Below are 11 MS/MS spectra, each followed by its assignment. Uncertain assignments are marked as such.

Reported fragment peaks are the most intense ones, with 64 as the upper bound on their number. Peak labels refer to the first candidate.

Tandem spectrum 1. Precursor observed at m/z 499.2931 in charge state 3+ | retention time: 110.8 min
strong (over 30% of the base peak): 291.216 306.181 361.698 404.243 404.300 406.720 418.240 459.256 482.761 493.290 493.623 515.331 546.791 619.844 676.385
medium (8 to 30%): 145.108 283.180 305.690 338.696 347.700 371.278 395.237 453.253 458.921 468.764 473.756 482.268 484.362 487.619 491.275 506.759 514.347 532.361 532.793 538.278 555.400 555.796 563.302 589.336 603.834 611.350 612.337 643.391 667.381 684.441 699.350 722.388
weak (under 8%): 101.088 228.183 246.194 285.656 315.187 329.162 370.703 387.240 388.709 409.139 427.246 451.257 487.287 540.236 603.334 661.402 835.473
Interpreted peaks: 145.108 intact tag, 291.216 y1, 371.278 b2, 404.300 y2, 484.362 b3, 493.290 precursor-H2O+++, 493.623 precursor-NH3+++, 506.759 y7++, 514.347 y3-H2O, 515.331 y3-NH3, 532.361 y3, 555.400 b4, 563.302 y8++, 619.844 y9++, 643.391 y4-H2O, 661.402 y4, 722.388 b5, 835.473 b6
Top candidate: [+144.1021]-ILLAELEQLK[+144.1021] + a calcium ion in place of two protons (+37.947 Da) (site open) (90%)

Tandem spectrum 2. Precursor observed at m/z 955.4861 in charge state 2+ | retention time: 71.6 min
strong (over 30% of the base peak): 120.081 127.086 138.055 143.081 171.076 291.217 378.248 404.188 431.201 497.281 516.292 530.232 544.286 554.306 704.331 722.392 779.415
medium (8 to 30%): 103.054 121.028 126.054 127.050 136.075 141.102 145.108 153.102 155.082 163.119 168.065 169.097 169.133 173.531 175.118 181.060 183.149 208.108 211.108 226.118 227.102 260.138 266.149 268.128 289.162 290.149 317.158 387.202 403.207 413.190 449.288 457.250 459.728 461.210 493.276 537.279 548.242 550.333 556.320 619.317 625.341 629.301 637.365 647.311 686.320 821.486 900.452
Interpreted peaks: 120.081 F immonium, 145.108 intact tag, 260.138 b1, 289.162 a2, 291.217 y1, 317.158 b2, 378.248 y2, 403.207 a3, 413.190 b3-H2O, 431.201 b3, 449.288 y3, 516.292 a4, 544.286 b4, 550.333 y4, 637.365 y5, 821.486 y7
Top candidate: [+144.1021]-N[+0.9840]GNLPEFGDAISTASK[+144.1021] (98%)

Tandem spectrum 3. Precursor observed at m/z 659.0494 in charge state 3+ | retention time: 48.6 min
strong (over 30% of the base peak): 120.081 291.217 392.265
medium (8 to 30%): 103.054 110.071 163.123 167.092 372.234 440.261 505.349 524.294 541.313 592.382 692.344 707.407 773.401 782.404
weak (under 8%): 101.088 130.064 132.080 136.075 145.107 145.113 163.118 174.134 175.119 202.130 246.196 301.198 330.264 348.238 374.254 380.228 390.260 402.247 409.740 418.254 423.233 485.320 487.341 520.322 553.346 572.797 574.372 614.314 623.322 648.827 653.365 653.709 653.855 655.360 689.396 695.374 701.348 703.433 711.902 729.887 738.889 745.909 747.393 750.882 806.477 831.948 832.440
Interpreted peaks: 110.071 H immonium, 136.075 Y immonium, 145.107 intact tag, 174.134 a1, 175.119 y1, 202.130 b1, 301.198 b2, 372.234 b3, 409.740 b6-NH3++, 418.254 b6++, 423.233 y4-NH3, 440.261 y4, 485.320 b4, 524.294 b8++, 553.346 y5, 655.360 b10++, 711.902 b11++, 745.909 y12++
Top candidate: [+144.1021]-GVALH[+57.0215]RPDVYLLPPAR (70%)

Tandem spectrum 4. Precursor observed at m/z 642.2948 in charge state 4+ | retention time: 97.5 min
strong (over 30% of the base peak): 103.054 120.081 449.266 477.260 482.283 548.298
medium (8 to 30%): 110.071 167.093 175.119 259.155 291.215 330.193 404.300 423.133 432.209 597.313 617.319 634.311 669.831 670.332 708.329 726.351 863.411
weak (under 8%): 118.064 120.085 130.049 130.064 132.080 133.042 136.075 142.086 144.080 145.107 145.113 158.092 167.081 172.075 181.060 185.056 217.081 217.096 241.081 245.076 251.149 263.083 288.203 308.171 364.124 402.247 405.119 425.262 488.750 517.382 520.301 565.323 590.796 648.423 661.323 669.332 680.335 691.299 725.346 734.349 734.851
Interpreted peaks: 110.071 H immonium, 120.081 F immonium, 133.042 C(cam) immonium, 158.092 y1-NH3, 175.119 y1, 217.081 internal-DE-CO, 245.076 internal-DE, 251.149 internal-IH, 259.155 b1, 288.203 y2, 308.171 internal-H[+57.0215]L, 330.193 b2, 423.133 internal-C[+57.0215]FD, 432.209 y6++, 449.266 a3, 477.260 b3, 482.283 y3, 488.750 y7++, 520.301 a4, 548.298 b4, 590.796 y9++, 597.313 y4, 634.311 y10++, 661.323 y11-NH3++, 669.831 y11++, 670.332 y11++ iso1, 680.335 a5, 691.299 b5-NH3, 708.329 b5, 725.346 y12-H2O++, 726.351 y5, 734.349 y12++, 734.851 y12++ iso1, 863.411 y6
Top candidate: [+144.1021]-NAFAC[+57.0215]FDEEASGFIHEDH[+57.0215]LR (70%)

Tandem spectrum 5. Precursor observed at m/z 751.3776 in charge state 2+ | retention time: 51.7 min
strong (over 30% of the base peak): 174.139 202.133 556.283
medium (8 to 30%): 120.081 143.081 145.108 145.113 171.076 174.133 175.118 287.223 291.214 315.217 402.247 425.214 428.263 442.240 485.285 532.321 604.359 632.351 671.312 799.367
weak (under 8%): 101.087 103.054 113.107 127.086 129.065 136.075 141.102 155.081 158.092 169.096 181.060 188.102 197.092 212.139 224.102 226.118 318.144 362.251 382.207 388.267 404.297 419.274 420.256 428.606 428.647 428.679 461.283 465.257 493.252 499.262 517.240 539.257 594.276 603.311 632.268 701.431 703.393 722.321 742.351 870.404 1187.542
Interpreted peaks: 120.081 F immonium, 127.086 internal-GP-CO, 129.065 internal-AG, 143.081 internal-P[+15.9949]G-CO, 145.108 intact tag, 155.081 internal-GP, 158.092 y1-NH3, 171.076 internal-P[+15.9949]G, 174.133 a1, 175.118 y1, 202.133 b1, 287.223 a2, 315.217 b2, 318.144 internal-P[+15.9949]GF, 425.214 y4-NH3, 428.263 b3, 442.240 y4, 485.285 b4, 499.262 y5, 517.240 internal-P[+15.9949]GFAGA, 539.257 y6-NH3, 556.283 y6, 594.276 y13++, 604.359 a5, 632.351 b5, 671.312 y7, 703.393 b6, 742.351 y8, 799.367 y9, 870.404 y10, 1187.542 y13
Top candidate: [+144.1021]-GIP[+15.9949]GFAGADGGP[+15.9949]GPR (70%)

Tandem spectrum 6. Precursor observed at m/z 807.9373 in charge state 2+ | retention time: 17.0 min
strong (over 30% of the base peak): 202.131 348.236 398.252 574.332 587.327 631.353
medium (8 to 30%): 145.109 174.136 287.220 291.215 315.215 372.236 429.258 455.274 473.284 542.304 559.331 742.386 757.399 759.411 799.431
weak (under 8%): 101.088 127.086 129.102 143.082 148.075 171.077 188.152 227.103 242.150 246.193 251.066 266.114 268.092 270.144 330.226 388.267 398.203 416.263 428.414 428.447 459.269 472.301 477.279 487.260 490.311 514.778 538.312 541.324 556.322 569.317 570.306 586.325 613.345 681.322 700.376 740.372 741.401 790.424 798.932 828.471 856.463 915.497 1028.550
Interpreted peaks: 143.082 internal-P[+15.9949]G-CO, 145.109 intact tag, 171.077 internal-P[+15.9949]G, 174.136 a1, 202.131 b1, 227.103 internal-PE, 270.144 internal-P[+15.9949]GV, 287.220 a2, 291.215 y1, 315.215 b2, 330.226 y2-H2O, 348.236 y2, 388.267 a3, 398.203 internal-P[+15.9949]GVQ, 398.252 b3-H2O, 416.263 b3, 455.274 b4-H2O, 459.269 y3-H2O, 473.284 b4, 477.279 y3, 514.778 y9++, 556.322 y4-H2O, 559.331 a5, 569.317 b5-H2O, 570.306 b5-NH3, 574.332 y4, 587.327 b5, 613.345 y5-H2O, 631.353 y5, 700.376 b6, 740.372 b7-NH3, 741.401 y6-H2O, 742.386 y6-NH3, 757.399 b7, 759.411 y6, 798.932 precursor-H2O++, 799.431 precursor-NH3++, 828.471 a8, 856.463 b8, 915.497 y8, 1028.550 y9
Top candidate: [+144.1021]-GLTGNP[+15.9949]GVQGPEGK[+144.1021] (90%)

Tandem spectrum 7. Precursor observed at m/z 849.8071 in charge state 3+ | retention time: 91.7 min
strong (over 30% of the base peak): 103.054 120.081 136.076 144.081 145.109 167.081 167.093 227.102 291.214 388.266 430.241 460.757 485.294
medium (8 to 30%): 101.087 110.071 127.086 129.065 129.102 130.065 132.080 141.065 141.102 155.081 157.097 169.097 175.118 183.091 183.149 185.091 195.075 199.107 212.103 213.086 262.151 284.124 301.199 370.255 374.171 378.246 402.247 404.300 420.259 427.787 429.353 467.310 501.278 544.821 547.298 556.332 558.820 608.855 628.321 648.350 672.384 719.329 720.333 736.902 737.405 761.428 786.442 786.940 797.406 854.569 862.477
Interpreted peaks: 120.081 F immonium, 145.109 intact tag, 175.118 y1, 460.757 b5++, 547.298 y4, 558.820 b7++, 648.350 y5, 672.384 b9++, 736.902 b10++, 737.405 b10++ iso1, 761.428 y6, 786.442 b11++, 786.940 b11++ iso1, 862.477 y7
Top candidate: [+144.1021]-TEC[+57.0215]IK[+144.1021]PVVQEVLTITPFQR via the M+1 peak (98%)

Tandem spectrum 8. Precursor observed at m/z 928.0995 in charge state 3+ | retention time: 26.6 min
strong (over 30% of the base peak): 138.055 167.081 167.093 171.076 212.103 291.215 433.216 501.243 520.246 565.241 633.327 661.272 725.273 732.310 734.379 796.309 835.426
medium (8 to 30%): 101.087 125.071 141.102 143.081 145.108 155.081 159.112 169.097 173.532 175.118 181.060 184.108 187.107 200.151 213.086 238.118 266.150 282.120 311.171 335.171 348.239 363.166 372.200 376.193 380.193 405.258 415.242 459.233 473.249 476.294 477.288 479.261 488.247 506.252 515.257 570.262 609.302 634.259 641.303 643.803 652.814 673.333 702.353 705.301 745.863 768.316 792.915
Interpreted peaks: 145.108 intact tag, 175.118 y1, 311.171 internal-PNV, 372.200 b3-CH4SO, 376.193 y4, 433.216 y5, 501.243 b4-CH4SO, 506.252 y10-H2O++, 515.257 y10++, 520.246 y6, 565.241 b4, 609.302 y12++, 633.327 y7, 643.803 y13-H2O++, 652.814 y13++, 661.272 b5-CH4SO, 702.353 y14++, 725.273 b5, 732.310 b6-CH4SO, 734.379 y8, 745.863 y15++, 768.316 a6, 796.309 b6, 835.426 y9
Top candidate: [+144.1021]-M[+15.9949]SGEC[+57.0215]APNVSVSVSTSH[+57.0215]TTISGGGSR (90%)

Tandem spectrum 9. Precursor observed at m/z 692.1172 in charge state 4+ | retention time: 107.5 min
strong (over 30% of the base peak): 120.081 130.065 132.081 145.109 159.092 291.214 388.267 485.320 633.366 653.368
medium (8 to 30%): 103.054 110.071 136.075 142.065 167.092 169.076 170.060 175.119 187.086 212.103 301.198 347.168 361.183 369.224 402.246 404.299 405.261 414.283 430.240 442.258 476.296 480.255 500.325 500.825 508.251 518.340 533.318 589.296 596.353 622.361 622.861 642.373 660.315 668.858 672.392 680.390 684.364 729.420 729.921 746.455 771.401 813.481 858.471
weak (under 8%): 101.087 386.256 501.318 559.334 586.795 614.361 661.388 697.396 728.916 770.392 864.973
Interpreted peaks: 120.081 F immonium, 145.109 intact tag, 159.092 W immonium, 291.214 y1, 361.183 b2, 388.267 y2, 480.255 a3, 485.320 y3, 500.325 y6++, 500.825 y6++ iso1, 501.318 internal-DLK[+144.1021], 508.251 b3, 596.353 y4-H2O, 614.361 y4, 622.361 y8++, 622.861 y8++ iso1, 728.916 y10++, 729.420 y10++ iso1, 729.921 y10++ iso2
Top candidate: [+144.1021]-SEFPESWLWNVEDLK[+144.1021]EPPK[+144.1021] via the M+3 peak (98%)

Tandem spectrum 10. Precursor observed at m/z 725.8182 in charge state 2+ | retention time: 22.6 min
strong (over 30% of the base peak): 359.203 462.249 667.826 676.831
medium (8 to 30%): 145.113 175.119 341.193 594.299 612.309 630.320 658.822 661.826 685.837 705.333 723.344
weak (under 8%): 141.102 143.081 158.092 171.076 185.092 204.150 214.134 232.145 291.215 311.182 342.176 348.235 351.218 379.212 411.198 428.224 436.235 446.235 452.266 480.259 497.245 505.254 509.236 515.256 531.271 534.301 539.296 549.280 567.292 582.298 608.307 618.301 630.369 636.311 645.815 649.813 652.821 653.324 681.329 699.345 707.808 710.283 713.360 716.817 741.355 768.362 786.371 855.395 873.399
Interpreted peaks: 158.092 y1-NH3, 175.119 y1, 185.092 internal-SP, 204.150 a1, 232.145 b1, 341.193 y3-H2O, 342.176 y3-NH3, 351.218 a2, 359.203 y3, 379.212 b2, 428.224 y4-H3PO4, 452.266 a3, 462.249 b3-H2O, 480.259 b3, 515.256 y5-H3PO4, 539.296 a4, 549.280 b4-H2O, 567.292 b4, 612.309 y6-H3PO4, 636.311 b5-H2O, 676.831 precursor-H3PO4++, 699.345 y7-H3PO4, 710.283 y6, 713.360 a6, 716.817 precursor-H2O++, 723.344 b6-H2O, 741.355 b6, 786.371 y8-H3PO4, 873.399 y9-H3PO4
Top candidate: [+144.1021]-SFTSSSPSS[+79.9663]PSR (90%) / [+144.1021]-SFTSSSPS[+79.9663]SPSR (10%)
Localization is not certain.

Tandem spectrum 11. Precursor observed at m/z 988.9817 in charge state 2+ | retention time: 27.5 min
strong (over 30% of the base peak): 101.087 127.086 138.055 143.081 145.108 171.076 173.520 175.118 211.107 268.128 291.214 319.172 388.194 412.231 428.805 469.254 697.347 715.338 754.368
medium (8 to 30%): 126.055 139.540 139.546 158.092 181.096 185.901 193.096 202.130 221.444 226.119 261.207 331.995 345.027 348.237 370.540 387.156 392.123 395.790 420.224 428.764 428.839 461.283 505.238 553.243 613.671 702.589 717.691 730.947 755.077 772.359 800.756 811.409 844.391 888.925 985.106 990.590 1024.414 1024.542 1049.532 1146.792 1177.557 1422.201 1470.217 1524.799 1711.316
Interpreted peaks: 145.108 intact tag, 158.092 y1-NH3, 175.118 y1, 202.130 b1, 226.119 internal-AGP, 268.128 internal-PP[+15.9949]G, 319.172 y3, 412.231 b3, 469.254 b4, 505.238 y5, 553.243 internal-PP[+15.9949]GPMG, 697.347 b6, 715.338 y7, 754.368 b7, 772.359 y8
Top candidate: [+144.1021]-GPP[+15.9949]GPMGPP[+15.9949]GLAGPP[+15.9949]GESGR (65%)

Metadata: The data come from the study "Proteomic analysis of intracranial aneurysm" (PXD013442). Sample species: Homo sapiens. Recorded for this sample: material: brain vessel tissue; groups in itraq mix: control and three intracranial aneurysm subgroups (pooled). The protease here was trypsin. Spectra were recorded on LTQ Orbitrap using HCD fragmentation.